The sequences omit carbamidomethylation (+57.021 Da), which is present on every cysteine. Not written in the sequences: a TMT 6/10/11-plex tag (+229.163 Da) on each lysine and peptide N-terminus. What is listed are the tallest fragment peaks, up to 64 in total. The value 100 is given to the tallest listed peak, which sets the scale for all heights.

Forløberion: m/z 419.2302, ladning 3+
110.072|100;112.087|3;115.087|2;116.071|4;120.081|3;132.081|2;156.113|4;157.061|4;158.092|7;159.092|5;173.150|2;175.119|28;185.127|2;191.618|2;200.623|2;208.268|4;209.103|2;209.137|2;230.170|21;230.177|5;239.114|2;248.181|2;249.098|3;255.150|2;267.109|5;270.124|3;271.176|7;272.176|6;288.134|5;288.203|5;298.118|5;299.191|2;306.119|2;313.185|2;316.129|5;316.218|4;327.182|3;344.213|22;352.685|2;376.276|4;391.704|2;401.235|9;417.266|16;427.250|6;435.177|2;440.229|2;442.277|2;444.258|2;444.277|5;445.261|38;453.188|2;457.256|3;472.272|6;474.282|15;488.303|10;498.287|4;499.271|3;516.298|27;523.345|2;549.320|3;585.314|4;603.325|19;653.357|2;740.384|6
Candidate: NTAHEWIR (confidence 0.99)
Modified residues: only the fixed ones
Calculated monoisotopic mass: 1254.6672 Da
Mass error: +1.2 ppm
Bonds covered: 7 of 7
From protein: Protein FAM114A2 (FAM114A2, Q9NRY5)
Location: 334-341
Precursor neutral mass: 1254.669 Da
Annotation:
110.072 immonium H
112.087 immonium R-NH3
158.092 y1-NH3
159.092 immonium W
175.119 y1
209.103 int(AH)
230.170 tag ion
239.114 int(HE-CO)
249.098 int(HE-H2O)
267.109 int(HE)
271.176 y2-NH3
288.134 int(EW-CO)
288.203 y2
298.118 int(EW-H2O)
316.129 int(EW)
316.218 a1
327.182 b4++
344.213 b1
391.704 b5++
417.266 a2
427.250 b2-H2O
435.177 int(HEW-H2O)
445.261 b2
453.188 int(HEW)
457.256 y3-NH3
474.282 y3
488.303 a3
498.287 b3-H2O
499.271 b3-NH3
516.298 b3
585.314 y4-H2O
603.325 y4
653.357 b4
740.384 y5

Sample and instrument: organism=Homo sapiens. Recorded for this sample: run type: fraction series; material: cells; fraction: 4. Enzyme: trypsin. The fragmentation method was HCD, and the measurements were made on Q Exactive HF.